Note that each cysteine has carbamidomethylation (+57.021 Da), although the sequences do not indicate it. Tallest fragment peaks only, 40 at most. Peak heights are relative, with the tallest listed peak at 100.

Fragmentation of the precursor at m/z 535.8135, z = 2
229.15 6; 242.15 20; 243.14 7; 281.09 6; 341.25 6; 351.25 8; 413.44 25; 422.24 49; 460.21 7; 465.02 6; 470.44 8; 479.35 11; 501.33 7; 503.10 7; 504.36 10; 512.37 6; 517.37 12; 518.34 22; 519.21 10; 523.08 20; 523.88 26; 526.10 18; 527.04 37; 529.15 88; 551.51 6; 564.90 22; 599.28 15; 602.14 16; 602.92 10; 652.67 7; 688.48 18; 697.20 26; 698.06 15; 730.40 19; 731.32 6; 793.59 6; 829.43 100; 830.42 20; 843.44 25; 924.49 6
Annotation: y4 (501.33); y6 +ND (730.40); y7 +V (829.43); y8 2+ +Q (479.35); b2 +IQ (242.15); b3 +V (341.25); b8 (924.49); y5-NH3 (599.28); y8-H2O 2+ (470.44); b7-H2O (793.59); prec-H2O 2+ (527.04); y6 M+1 (731.32); y7 M+1 (830.42)
Top candidate: IQVNDQIIK (prob. 99%)
Formula: C47H83N13O15
Calculated mass: 1069.6132 Da
Mass error: -0.7 ppm
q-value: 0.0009
Measured neutral mass: 1069.612 Da
Order not fixed by the main ion series: N4-D5, Q6-I8

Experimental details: Species: Magallana gigas. Protease: trypsin. Expect fragment mass errors of up to 0.5 m/z.